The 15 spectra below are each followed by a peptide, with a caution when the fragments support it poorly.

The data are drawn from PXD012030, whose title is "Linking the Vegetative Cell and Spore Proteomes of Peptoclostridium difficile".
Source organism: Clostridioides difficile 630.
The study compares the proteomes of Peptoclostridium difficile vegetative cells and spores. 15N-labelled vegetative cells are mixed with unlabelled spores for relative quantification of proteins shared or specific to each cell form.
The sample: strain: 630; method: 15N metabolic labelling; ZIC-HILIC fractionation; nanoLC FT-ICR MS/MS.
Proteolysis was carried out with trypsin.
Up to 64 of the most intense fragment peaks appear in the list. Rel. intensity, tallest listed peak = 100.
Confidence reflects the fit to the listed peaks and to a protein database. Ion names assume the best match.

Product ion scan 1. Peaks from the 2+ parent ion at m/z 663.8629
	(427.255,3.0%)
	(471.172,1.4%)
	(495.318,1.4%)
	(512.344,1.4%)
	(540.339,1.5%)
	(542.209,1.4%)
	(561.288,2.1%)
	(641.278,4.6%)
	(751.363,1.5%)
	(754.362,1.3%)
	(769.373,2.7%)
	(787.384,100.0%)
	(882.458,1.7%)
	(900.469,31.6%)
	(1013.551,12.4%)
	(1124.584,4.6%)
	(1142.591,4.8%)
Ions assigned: b4 = 427.26, int. PEED = 471.17, a5 = 512.34, b5 = 540.34, int. PEEDA = 542.21, y5 = 561.29, int. PEEDAV = 641.28, y7-H2O = 769.37, y7 = 787.38, y8-H2O = 882.46, y8 = 900.47, y9 = 1013.55, y10-H2O = 1124.58, y10 = 1142.59
Plausible peptides:
1. LAEIIPEEDAVK | good
Mods: none
Order not fixed by the main ion series: L1-A2, P6-E7, E8-K12

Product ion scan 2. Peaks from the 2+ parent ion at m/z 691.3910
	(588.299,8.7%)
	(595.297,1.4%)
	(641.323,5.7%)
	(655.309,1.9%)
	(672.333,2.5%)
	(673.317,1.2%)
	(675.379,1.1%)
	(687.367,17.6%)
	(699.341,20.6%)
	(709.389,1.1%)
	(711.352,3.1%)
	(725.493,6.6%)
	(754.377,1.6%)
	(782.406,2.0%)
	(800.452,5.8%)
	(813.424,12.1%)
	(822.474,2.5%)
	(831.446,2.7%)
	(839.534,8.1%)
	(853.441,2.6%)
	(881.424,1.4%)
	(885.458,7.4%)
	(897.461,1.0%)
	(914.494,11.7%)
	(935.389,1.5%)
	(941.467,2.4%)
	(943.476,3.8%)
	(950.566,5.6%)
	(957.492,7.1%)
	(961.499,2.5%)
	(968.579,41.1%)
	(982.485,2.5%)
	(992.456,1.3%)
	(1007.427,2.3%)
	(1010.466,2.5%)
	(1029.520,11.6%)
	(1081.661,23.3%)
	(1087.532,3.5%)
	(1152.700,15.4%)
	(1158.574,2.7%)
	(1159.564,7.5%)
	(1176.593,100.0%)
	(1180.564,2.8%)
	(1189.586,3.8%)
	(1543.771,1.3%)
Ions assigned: y7 = 725.49, y8 = 839.53, y9-H2O = 950.57, y9 = 968.58, y10 = 1081.66, y11 = 1152.70
Plausible peptides:
1. NDAIENPAVVVLK | good
Mods: none
Order not fixed by the main ion series: N1-D2, P7-K13

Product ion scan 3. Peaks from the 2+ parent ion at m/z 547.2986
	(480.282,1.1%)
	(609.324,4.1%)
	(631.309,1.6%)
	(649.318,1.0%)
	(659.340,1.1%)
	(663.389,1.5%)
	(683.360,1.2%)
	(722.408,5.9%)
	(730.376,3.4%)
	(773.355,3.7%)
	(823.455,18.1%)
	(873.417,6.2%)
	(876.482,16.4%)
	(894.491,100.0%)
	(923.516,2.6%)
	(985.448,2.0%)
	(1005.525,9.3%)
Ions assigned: y4 = 480.28, y5 = 609.32, y6 = 722.41, y7 = 823.46, y8-H2O = 876.48, y8 = 894.49, y9-NH3 = 1005.53
Plausible peptides:
1. AQATLEAYVK | firm
Mods: none
Order not fixed by the main ion series: A1-Q2, A7-K10

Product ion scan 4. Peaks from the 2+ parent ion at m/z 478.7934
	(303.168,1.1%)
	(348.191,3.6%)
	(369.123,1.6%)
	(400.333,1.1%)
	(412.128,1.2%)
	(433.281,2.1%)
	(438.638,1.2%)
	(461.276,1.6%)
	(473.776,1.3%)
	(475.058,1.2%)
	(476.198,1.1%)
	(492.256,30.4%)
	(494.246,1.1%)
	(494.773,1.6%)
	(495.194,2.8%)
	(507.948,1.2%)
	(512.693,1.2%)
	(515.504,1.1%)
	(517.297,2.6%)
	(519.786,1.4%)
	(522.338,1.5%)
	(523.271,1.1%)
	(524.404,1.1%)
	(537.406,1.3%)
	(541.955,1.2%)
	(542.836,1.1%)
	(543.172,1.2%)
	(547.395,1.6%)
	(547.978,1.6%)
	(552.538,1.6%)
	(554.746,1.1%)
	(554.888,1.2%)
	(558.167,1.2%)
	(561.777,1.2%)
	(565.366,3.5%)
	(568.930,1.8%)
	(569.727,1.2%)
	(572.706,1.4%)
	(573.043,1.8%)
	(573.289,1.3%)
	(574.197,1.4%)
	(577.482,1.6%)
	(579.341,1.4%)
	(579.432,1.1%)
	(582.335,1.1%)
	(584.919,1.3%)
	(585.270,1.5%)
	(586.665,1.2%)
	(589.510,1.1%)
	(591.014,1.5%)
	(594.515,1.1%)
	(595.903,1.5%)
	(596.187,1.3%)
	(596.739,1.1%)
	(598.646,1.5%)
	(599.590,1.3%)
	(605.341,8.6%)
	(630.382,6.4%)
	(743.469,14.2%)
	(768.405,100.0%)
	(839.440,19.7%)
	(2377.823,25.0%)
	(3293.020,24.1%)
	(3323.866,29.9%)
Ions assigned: y4 = 517.30, y5 = 630.38, y6 = 743.47
Plausible peptides:
1. VNILEIQK | good
Mods: none
Order not fixed by the main ion series: V1-N2, E5-K8

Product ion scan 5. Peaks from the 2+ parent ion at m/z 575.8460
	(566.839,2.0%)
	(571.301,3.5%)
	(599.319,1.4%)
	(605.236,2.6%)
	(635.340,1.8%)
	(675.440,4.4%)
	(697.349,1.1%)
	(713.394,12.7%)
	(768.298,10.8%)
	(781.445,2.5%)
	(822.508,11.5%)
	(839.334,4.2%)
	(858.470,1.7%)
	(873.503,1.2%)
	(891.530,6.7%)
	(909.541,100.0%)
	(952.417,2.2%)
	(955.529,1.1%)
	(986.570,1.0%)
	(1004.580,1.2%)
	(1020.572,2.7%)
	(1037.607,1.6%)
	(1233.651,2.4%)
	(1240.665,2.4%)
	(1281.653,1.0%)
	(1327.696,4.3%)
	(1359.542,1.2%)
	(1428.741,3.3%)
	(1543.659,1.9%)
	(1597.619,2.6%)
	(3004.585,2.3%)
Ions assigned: p-H2O++ = 566.84, y6 = 675.44, y7 = 822.51, b8-H2O = 858.47, y8-H2O = 891.53, y8 = 909.54, b9-H2O = 986.57, b9 = 1004.58, y9-NH3 = 1020.57, y9 = 1037.61
Plausible peptides:
1. IQSFVTSLKK | firm
Mods: none
Order not fixed by the main ion series: V5-K9

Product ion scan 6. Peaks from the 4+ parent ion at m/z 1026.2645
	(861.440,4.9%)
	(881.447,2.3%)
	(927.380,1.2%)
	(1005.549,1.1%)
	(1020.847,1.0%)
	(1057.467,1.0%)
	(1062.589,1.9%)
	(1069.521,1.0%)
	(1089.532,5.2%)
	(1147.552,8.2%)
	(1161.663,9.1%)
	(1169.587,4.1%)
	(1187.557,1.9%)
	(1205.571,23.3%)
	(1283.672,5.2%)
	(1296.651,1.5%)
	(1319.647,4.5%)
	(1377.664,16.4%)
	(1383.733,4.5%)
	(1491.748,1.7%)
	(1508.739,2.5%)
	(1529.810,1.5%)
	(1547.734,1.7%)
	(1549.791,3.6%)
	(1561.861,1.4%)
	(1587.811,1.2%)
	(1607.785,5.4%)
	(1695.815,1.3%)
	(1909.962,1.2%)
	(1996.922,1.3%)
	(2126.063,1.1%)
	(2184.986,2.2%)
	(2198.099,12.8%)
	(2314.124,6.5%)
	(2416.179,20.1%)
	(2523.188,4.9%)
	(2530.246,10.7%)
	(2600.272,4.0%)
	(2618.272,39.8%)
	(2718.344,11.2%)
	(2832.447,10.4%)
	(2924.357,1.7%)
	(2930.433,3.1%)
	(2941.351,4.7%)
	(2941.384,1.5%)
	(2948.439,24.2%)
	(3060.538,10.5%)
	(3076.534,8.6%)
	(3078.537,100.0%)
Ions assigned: b11 = 1062.59, b12 = 1161.66, y10 = 1296.65, y12 = 1508.74, b16-H2O = 1561.86, y16 = 1996.92, y18 = 2184.99, y21 = 2523.19, y25-NH3 = 2924.36, y25 = 2941.38
Plausible peptides:
1. AIVDSVLLGHGVPAYSPLQMGPYNNPDIEKFEYNPEK | tentative

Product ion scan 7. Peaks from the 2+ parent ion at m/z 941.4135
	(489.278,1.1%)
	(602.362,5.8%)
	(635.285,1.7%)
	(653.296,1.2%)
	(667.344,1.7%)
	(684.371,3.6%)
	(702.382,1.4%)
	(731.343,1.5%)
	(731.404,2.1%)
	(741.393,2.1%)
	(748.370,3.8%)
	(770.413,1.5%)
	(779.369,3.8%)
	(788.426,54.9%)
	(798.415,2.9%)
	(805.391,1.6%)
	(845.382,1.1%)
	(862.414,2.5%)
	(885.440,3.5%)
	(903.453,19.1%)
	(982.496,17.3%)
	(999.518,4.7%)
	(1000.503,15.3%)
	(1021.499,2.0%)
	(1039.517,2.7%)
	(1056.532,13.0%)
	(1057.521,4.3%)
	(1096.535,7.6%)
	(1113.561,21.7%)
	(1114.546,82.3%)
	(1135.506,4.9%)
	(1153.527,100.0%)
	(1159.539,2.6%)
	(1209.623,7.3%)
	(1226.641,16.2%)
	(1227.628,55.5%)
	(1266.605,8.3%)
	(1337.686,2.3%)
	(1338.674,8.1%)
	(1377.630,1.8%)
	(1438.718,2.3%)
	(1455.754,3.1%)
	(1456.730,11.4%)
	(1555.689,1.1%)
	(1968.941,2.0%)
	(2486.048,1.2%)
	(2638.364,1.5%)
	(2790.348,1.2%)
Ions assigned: y7 = 779.37, y10-H2O = 1135.51, y10 = 1153.53, y11 = 1266.61, y12-H2O = 1377.63
Plausible peptides:
1. ENNEEIPNYGFTPDSR | tentative

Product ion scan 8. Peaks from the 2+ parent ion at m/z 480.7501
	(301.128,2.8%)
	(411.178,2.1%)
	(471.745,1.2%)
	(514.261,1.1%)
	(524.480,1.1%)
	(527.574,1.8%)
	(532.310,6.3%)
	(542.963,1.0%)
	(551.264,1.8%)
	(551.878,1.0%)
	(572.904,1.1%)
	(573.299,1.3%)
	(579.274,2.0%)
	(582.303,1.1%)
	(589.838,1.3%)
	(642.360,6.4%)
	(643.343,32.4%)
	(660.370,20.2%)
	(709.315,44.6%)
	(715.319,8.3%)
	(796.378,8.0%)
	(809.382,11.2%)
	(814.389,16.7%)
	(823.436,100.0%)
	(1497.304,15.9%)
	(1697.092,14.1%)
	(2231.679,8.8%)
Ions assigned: b2 = 301.13, b3-H2O = 411.18, p-H2O++ = 471.75, y6 = 532.31, y7-H2O = 642.36, y7-NH3 = 643.34, y7 = 660.37, b7 = 715.32, b8-H2O = 796.38, b8 = 814.39, y8 = 823.44
Plausible peptides:
1. HYQGATGVK | firm
Mods: none
Order not fixed by the main ion series: G4-G7

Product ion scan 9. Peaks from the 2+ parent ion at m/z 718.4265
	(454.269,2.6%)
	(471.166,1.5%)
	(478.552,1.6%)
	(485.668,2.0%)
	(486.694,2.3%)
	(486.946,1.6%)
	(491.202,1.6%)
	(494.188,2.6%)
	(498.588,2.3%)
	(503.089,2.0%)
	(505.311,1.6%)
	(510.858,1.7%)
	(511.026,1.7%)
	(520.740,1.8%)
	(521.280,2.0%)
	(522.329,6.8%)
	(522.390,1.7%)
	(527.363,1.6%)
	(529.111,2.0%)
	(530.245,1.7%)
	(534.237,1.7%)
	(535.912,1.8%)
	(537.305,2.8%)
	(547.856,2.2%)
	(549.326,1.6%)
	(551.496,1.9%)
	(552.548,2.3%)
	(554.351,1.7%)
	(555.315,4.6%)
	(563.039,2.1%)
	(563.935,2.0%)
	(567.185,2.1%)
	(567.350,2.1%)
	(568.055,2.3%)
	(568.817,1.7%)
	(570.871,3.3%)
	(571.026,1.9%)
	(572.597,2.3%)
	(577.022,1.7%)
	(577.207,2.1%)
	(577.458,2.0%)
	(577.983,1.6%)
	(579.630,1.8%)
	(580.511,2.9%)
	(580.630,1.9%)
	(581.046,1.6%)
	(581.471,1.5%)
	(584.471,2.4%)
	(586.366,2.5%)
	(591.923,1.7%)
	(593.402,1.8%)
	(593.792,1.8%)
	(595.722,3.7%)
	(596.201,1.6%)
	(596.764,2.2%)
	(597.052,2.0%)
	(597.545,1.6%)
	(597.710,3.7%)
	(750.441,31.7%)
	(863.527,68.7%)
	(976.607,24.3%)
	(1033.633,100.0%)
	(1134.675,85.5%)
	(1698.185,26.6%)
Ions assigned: y4 = 522.33, b6-H2O = 555.32, y6 = 750.44, y7 = 863.53, y8 = 976.61, y9 = 1033.63, y10 = 1134.68
Plausible peptides:
1. TSLTGLLIDYLVK | firm
Mods: none
Order not fixed by the main ion series: T1-L3, I8-D9, Y10-K13

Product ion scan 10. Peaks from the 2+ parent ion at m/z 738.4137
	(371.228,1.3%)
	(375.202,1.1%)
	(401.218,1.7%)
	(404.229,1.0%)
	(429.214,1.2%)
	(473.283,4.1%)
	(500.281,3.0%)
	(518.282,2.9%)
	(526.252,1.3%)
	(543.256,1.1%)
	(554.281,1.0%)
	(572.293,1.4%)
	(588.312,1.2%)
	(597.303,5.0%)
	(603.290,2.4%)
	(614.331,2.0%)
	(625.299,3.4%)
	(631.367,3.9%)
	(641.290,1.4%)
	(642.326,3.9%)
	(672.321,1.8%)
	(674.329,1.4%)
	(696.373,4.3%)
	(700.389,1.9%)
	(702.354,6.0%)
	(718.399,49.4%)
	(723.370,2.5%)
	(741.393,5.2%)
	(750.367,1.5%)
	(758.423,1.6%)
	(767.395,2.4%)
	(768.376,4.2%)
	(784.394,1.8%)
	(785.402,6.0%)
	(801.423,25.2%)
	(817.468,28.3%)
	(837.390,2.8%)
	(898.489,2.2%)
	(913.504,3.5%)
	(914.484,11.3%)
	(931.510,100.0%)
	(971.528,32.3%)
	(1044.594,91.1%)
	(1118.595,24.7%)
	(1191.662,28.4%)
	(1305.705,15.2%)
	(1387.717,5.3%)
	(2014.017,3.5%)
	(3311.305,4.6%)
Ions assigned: y3-H2O = 371.23, int. NFL = 375.20, y4 = 518.28, y5 = 631.37, b6-NH3 = 642.33, y6-H2O = 700.39, y6 = 718.40, b7-NH3 = 741.39, b7 = 758.42, y7 = 817.47, y8-H2O = 913.50, y8-NH3 = 914.48, y8 = 931.51, y9 = 1044.59, y10 = 1191.66, y11 = 1305.71
Plausible peptides:
1. VANFLNVSLEELK | firm
Mods: none
Order not fixed by the main ion series: V1-A2, E10-K13

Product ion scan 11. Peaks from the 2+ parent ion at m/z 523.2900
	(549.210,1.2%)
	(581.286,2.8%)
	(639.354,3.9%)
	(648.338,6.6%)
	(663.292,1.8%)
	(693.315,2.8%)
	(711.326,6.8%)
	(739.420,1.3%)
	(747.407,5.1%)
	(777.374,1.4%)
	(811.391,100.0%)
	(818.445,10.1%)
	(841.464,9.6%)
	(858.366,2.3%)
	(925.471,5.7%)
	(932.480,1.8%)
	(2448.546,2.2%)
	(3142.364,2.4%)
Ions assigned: y5 = 648.34, y6 = 747.41, y7 = 818.45, y8 = 932.48
Plausible peptides:
1. LNAVLEQMK | good
Mods: none
Order not fixed by the main ion series: L5-K9

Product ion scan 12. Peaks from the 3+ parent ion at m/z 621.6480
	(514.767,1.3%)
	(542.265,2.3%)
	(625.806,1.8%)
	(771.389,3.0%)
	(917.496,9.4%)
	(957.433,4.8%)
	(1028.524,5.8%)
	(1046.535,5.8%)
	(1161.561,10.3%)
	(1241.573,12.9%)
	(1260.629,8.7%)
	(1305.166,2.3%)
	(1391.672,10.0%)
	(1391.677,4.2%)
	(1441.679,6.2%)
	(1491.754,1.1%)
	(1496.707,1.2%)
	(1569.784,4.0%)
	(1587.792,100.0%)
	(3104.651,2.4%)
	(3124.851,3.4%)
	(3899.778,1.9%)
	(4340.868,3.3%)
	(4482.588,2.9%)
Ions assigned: y9-H2O++ = 514.77, int. PVMVD = 542.27, y8 = 917.50, y9-H2O = 1028.52, y9 = 1046.54, y10 = 1161.56, y11 = 1260.63, y12 = 1391.67, y14-H2O = 1569.78, y14 = 1587.79
Plausible peptides:
1. FQPVMVDEPTKEDSIK | good
Mods: none
Order not fixed by the main ion series: F1-Q2, P3-V4, P9-K16

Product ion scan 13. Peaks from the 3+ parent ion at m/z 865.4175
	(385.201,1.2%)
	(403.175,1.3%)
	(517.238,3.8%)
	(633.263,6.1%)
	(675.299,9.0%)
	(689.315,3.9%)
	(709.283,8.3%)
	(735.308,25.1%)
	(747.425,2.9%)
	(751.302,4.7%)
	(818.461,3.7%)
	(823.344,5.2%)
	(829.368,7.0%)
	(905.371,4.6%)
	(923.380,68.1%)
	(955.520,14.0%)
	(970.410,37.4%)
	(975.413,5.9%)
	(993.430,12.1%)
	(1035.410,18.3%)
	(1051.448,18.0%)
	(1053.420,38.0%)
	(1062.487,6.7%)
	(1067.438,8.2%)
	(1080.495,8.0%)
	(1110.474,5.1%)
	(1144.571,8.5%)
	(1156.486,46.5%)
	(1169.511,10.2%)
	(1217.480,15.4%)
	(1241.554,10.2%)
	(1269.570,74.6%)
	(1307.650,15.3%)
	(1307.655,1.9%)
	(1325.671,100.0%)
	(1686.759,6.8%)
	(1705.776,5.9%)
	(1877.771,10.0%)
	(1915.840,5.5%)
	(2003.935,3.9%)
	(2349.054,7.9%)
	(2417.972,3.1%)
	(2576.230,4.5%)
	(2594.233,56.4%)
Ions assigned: b3 = 403.18, b11-NH3++ = 675.30, y7 = 747.43, y8 = 818.46, b7 = 823.34, y9 = 955.52, b8 = 970.41, b9 = 1156.49, b10 = 1269.57, y13-H2O = 1307.66, y13 = 1325.67, b21 = 2349.05, p = 2594.23
Plausible peptides:
1. RMDGYEAFWLPGTDHASIATEVK | good
Mods: none
Order not fixed by the main ion series: R1-D3, G4-A7, P11-D14, S17-E21, V22-K23

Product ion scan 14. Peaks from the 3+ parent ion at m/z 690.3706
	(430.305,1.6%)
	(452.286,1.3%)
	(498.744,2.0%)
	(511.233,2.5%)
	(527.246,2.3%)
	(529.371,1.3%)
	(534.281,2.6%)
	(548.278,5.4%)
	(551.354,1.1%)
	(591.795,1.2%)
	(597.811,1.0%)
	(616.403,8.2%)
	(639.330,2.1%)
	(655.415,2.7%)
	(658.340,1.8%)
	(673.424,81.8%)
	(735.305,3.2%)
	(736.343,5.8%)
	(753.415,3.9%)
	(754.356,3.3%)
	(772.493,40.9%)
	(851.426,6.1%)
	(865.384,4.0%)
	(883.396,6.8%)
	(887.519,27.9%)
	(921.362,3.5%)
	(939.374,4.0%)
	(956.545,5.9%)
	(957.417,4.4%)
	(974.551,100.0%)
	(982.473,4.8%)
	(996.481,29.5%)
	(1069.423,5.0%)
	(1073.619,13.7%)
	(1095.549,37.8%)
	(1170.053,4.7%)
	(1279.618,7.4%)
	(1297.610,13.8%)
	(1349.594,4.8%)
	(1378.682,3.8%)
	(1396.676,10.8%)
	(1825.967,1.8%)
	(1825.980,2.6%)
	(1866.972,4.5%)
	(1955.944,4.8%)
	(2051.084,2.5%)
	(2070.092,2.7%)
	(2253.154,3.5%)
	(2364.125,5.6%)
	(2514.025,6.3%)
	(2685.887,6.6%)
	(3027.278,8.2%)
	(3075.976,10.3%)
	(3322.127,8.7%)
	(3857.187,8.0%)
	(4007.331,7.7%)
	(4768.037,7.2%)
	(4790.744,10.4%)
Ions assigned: y4 = 430.31, b8++ = 498.74, b4 = 511.23, y5 = 529.37, b9++ = 548.28, b10++ = 591.80, y6 = 616.40, b5 = 639.33, y7-H2O = 655.42, y7 = 673.42, b6-H2O = 736.34, b6 = 754.36, y8 = 772.49, b7-H2O = 865.38, b7 = 883.40, y9 = 887.52, y10-H2O = 956.55, y10 = 974.55, b8 = 996.48, y11 = 1073.62, b9 = 1095.55, b11 = 1297.61, b12 = 1396.68
Plausible peptides:
1. LMHEKDELVSDVGSVLIGK | firm
Mods: none
Order not fixed by the main ion series: L1-E4, L16-K19

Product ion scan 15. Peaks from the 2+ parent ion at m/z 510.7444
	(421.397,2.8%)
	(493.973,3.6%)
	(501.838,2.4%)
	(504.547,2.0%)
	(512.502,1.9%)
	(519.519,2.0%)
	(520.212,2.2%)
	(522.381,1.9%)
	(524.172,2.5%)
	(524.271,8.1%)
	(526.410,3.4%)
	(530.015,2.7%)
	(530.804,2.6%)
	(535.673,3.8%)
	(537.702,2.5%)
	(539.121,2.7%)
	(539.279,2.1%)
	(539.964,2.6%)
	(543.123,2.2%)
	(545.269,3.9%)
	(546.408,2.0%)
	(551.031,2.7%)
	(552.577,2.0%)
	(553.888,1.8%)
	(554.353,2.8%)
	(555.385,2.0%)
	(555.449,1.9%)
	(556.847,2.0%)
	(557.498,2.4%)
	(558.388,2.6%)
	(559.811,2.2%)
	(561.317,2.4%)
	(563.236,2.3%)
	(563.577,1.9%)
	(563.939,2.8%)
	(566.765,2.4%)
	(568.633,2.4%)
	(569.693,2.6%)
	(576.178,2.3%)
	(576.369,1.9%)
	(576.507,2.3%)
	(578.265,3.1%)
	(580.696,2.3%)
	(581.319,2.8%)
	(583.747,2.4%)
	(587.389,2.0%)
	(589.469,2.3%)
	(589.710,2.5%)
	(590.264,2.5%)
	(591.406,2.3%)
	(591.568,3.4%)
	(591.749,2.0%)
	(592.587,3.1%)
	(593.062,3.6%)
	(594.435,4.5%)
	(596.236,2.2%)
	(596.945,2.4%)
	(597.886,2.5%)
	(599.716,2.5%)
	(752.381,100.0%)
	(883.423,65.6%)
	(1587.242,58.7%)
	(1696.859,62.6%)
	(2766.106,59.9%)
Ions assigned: y4 = 524.27, y6 = 752.38, y7 = 883.42
Plausible peptides:
1. HMVETFEK | fair